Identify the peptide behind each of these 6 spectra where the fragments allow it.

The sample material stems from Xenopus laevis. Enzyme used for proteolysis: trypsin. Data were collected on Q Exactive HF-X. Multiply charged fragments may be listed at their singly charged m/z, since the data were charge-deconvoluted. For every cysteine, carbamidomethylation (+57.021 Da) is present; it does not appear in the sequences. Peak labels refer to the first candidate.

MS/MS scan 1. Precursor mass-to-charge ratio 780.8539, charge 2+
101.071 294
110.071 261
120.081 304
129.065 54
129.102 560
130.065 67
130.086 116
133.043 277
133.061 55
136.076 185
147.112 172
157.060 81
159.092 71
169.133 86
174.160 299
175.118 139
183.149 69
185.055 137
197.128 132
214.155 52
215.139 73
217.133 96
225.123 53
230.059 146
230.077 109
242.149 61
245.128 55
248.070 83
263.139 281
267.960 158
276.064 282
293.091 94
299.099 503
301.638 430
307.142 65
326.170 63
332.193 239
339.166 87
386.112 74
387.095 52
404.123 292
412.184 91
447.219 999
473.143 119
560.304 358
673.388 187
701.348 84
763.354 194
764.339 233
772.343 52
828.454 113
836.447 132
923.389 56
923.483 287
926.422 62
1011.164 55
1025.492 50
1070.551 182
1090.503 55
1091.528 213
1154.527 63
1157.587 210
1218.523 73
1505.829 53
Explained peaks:
101.071  imm. Q
120.081  imm. F
129.102  y1-18
130.086  y1-17
133.043  a1
136.076  imm. Y
147.112  y1
248.070  a2
276.064  b2
332.193  y3
386.112  b3-18
387.095  b3-17
404.123  b3
447.219  y4
473.143  b4-18
560.304  y5
673.388  y6
772.343  parent-17^2+
836.447  y7
923.483  y8
1070.551  y9
1157.587  y10
First choice: CDQSFSYLIN(deam)GQK
Confidence: high, 99%
Other possibilities: none
Bonds covered: 10 of 12
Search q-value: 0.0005
Species: Xenopus laevis
Precursor neutral mass: 1559.693 Da

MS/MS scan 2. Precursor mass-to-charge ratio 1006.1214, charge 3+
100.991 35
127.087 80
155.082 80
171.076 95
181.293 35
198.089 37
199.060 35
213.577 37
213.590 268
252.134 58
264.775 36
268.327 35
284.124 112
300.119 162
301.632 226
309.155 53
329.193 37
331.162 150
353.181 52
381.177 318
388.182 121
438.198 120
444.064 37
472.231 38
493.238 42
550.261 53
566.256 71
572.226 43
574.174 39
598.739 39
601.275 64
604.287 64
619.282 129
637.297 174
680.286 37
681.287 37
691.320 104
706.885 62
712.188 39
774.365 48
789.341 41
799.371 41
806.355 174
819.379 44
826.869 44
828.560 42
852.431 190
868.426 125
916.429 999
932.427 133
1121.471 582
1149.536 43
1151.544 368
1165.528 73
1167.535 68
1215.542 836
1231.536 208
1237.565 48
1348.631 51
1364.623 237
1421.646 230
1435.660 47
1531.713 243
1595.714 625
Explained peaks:
127.087  a2
155.082  b2
171.076  P(ox)G internal
252.134  b3
284.124  PGE internal
300.119  GEP(ox) internal
309.155  b4
329.193  y3
381.177  PPGE internal
493.238  b6
550.261  b7
604.287  y6
619.282  b8-18
637.297  b8
691.320  y7
819.379  y9
826.869  y18^2+
852.431  y10-64
916.429  y10
1151.544  y13-64
1215.542  y13
1364.623  b15
1421.646  b16
1531.713  y17-64
1595.714  y17
First choice: GPPGPSGSP(ox)GPQGFQGPPGEP(ox)GEPGASGAM(ox)GPR
Confidence: very low, 30%
Other possibilities: another sequence or form (medium, 70%)
Precursor neutral mass: 3015.342 Da

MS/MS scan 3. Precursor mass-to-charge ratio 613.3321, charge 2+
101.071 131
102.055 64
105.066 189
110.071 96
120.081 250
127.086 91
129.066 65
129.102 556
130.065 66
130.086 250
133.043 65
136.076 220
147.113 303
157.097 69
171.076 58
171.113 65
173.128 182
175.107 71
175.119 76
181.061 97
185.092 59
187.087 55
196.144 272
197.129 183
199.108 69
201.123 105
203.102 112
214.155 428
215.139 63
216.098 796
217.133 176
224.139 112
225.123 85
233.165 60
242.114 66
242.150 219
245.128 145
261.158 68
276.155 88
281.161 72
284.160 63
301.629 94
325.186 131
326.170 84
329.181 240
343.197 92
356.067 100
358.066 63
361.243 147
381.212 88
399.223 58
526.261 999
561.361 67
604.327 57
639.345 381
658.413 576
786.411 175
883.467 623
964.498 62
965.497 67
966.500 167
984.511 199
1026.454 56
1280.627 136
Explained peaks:
101.071  a1
102.055  imm. E
110.071  imm. H
120.081  imm. F
129.102  y1-18
130.086  y1-17
147.113  y1
171.113  TP-28 internal
197.129  IT-18 internal
199.108  TP internal
214.155  a2
215.139  IT internal
217.133  PF-28 internal
224.139  b2-18
225.123  b2-17
233.165  FL-28 internal
242.150  b2
245.128  PF internal
261.158  FL internal
276.155  y2
325.186  b3-18
326.170  b3-17
343.197  b3
526.261  y4
604.327  parent-18^2+
639.345  y5
786.411  y6
883.467  y7
966.500  y8-18
984.511  y8
First choice: QITPFLP(ox)HEK
Confidence: low, 50%
Other possibilities: QITPFLPH(ox)EK (very low, 20%); another sequence or form (very low, 30%)
Same sequence; the site is what is uncertain.
Precursor neutral mass: 1224.650 Da

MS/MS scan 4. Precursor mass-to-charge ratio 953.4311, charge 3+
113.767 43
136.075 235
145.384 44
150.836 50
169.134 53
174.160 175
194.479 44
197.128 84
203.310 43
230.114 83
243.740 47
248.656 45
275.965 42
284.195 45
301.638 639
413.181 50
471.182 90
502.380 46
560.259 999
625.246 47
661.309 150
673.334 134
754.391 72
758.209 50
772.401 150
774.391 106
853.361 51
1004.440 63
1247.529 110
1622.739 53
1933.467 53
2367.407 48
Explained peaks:
136.075  imm. Y
169.134  VP-28 internal
197.128  VP internal
230.114  b3
661.309  y5
673.334  b7
754.391  b8-18
772.401  b8
774.391  y6
1004.440  y8
1247.529  y10
First choice: TAGLCGLVPVMGEYYDQDDLTPCQR
Confidence: fairly high, 90%
Other possibilities: none
Bonds covered: 7 of 24
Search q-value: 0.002
Precursor neutral mass: 2857.271 Da

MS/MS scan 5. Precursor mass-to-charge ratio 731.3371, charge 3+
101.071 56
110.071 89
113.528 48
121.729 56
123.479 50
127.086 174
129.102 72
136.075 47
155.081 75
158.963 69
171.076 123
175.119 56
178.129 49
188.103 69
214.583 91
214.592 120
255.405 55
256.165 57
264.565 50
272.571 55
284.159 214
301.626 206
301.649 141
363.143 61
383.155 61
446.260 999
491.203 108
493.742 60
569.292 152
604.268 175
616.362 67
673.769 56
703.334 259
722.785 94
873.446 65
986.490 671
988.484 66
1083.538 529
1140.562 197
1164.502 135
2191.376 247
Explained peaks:
101.071  a2
129.102  y1-18
284.159  P(ox)GI internal
383.155  P(ox)GPD internal
493.742  y10^2+
604.268  y6
703.334  y7
873.446  y9
986.490  y10
1083.538  y11
1140.562  y12
First choice: GAP(ox)GPDGNNGAQGPP(ox)GIVGNNGDK
Confidence: very low, 30%
Other possibilities: another sequence or form (medium, 70%)
Precursor neutral mass: 2190.989 Da

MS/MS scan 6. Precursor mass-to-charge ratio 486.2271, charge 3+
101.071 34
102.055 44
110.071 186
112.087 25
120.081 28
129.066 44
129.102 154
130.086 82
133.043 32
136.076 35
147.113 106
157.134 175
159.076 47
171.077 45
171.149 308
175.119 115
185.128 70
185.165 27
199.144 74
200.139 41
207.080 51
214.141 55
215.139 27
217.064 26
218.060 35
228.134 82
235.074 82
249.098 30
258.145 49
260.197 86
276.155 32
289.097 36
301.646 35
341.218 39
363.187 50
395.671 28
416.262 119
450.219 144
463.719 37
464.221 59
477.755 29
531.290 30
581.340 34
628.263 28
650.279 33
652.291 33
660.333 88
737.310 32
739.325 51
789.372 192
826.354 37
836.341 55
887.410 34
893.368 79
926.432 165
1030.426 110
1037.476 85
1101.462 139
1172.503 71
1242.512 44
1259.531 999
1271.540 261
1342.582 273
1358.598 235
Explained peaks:
101.071  imm. Q
102.055  imm. E
110.071  imm. H
112.087  imm. R-17
133.043  imm. C(cam)
157.134  a2
175.119  y1
185.128  b2
289.097  AGC internal
416.262  y4
463.719  y8^2+
464.221  y8^2+ M+1
531.290  y5
650.279  b6-17
660.333  y6
789.372  y7
926.432  y8
1037.476  y9-17
1271.540  y11
1342.582  y12
First choice: LAGCQHEEDAAVR picked at isotope +1
Confidence: high, 99%
Other possibilities: none
Bonds covered: 8 of 12
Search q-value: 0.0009
Precursor neutral mass: 1455.659 Da (M+1 peak)